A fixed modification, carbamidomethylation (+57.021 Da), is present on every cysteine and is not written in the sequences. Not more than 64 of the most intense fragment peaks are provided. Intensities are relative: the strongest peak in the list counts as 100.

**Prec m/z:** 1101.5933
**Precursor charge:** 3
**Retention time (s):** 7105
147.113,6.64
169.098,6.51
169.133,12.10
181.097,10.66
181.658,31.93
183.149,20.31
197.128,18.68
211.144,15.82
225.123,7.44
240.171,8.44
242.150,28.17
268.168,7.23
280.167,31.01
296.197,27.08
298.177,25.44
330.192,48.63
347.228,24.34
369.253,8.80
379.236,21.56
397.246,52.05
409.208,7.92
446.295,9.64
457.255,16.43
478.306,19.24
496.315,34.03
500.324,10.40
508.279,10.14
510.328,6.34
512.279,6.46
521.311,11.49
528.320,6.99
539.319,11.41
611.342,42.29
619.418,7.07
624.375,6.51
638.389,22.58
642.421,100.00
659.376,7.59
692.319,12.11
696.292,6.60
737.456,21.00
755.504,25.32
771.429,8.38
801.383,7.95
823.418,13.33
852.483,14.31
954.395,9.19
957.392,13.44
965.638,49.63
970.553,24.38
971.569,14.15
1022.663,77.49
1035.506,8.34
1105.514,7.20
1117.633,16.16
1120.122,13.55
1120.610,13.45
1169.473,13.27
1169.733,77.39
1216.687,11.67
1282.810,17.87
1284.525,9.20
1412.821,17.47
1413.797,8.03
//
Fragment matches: 147.113 (y1) | 347.228 (y3) | 446.295 (y4) | 642.421 (y6) | 755.504 (y7) | 965.638 (y9) | 1022.663 (y10) | 1169.733 (y11) | 1282.810 (y12) | 242.150 (b2) | 539.319 (b5) | 638.389 (b6) | 737.456 (b7) | 852.483 (b8) | 369.253 (y7-H2O++) | 225.123 (b2-NH3) | 521.311 (b5-H2O) | 169.133 (int PV-CO) | 183.149 (int PL-CO) | 197.128 (int PV) | 211.144 (int PL) | 268.168 (int GPL) | 280.167 (int PTV-H2O) | 296.197 (int PVV) | 298.177 (int PTV) | 397.246 (int PTVV) | 496.315 (int PTVVV) | 611.342 (int PTVVVD) | 619.418 (int PILPVV)
Rank 1: IQPTVVVDPDPDGPLM[Oxidation]SNEIFGPILPVVTVK
Assignment confidence: high
Theoretical neutral mass: 3301.7520 Da
Share of listed intensity explained: 64%
Backbone bonds with an ion: 14 of 30
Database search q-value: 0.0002
Source protein: Aldehyde dehydrogenase (Rv0147, P96824)

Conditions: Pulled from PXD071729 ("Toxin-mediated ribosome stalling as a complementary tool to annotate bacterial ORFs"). Species sampled: Mycobacterium tuberculosis H37Rv. Proteolysis was carried out with trypsin. Spectra from Orbitrap Eclipse.